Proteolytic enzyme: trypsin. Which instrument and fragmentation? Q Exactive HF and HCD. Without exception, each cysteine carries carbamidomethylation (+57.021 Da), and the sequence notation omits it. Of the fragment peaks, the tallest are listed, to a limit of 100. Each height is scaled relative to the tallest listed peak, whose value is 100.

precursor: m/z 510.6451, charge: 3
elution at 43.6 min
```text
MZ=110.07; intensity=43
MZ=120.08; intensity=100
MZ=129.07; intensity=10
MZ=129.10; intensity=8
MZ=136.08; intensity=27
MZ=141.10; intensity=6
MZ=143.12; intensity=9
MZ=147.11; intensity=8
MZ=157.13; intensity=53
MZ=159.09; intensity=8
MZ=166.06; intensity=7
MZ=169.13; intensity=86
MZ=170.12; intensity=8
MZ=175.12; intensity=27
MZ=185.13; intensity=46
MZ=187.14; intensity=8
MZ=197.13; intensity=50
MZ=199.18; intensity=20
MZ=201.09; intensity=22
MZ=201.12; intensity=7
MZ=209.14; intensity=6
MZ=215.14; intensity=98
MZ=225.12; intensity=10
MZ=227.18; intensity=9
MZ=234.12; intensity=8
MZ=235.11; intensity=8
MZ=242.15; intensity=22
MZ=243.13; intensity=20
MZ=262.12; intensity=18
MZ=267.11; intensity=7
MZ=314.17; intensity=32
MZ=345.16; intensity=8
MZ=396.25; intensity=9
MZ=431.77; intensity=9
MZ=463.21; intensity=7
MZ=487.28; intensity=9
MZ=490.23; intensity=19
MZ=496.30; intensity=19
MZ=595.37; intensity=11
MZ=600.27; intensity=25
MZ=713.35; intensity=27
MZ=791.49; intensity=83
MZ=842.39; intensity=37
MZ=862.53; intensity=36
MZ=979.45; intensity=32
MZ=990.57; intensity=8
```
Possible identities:
* LAELLQAPVVHALR: 0.99
Mods: none
Formula: C70H120N20O18
Calculated mass: 1528.9089 Da
Precursor error: +3.0 ppm
Matched intensity: 33%
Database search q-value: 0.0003
Stretches of unproven order: L1-A2, L4-Q6, P8-V9, H11-L13
Explained peaks: 110.07 -> imm. H; 157.13 -> a2; 175.12 -> y1; 185.13 -> b2; 314.17 -> b3; 396.25 -> y7²⁺; 431.77 -> y8²⁺; 487.28 -> y9-NH3²⁺; 496.30 -> y4; 595.37 -> y5; 791.49 -> y7; 862.53 -> y8